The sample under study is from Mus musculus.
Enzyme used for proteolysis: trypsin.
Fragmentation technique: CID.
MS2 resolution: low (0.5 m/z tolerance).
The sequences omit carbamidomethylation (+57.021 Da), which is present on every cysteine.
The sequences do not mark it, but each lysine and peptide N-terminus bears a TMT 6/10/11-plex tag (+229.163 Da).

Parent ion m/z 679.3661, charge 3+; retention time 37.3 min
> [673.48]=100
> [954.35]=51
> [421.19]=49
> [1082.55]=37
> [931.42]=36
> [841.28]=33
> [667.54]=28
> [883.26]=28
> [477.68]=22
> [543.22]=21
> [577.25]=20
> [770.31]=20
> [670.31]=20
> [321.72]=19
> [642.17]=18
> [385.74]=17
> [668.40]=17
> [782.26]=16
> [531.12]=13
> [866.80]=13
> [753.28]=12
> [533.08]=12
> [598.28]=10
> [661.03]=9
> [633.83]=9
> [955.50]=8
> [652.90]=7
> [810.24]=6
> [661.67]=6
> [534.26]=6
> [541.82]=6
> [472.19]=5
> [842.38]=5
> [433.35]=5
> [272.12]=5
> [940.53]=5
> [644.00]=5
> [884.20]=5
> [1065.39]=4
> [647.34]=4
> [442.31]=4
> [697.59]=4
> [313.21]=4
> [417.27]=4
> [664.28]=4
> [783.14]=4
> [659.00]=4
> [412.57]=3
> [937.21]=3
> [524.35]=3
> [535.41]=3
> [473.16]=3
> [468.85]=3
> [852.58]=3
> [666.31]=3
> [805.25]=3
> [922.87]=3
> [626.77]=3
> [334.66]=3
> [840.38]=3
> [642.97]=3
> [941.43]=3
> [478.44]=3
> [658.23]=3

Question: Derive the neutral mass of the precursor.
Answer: (m/z − 1.00728) × 3 = 2035.076 Da.

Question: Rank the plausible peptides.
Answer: NQAVQALQATNHNLER - 0.99

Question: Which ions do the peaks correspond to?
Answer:
- 321.72: b4++
- 385.74: b5++
- 417.27: y3
- 421.19: b6++
- 472.19: b2
- 477.68: y8++
- 531.12: y4
- 543.22: b3
- 577.25: b9++
- 598.28: y10++
- 633.83: y11++
- 642.17: b4
- 642.97: b4 isotope
- 673.48: precursor-H2O+++
- 753.28: b12++ or b5-NH3
- 770.31: b5
- 782.26: y6
- 783.14: y6 isotope
- 841.28: b6
- 842.38: b6 isotope
- 866.80: b14++
- 883.26: y7
- 884.20: y7 isotope
- 931.42: b15++
- 954.35: y8 or b7
- 1082.55: b8 or y9

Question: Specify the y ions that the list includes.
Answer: y3, y4, y6, y7, y8, y10 and y11.

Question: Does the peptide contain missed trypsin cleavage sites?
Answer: There are none.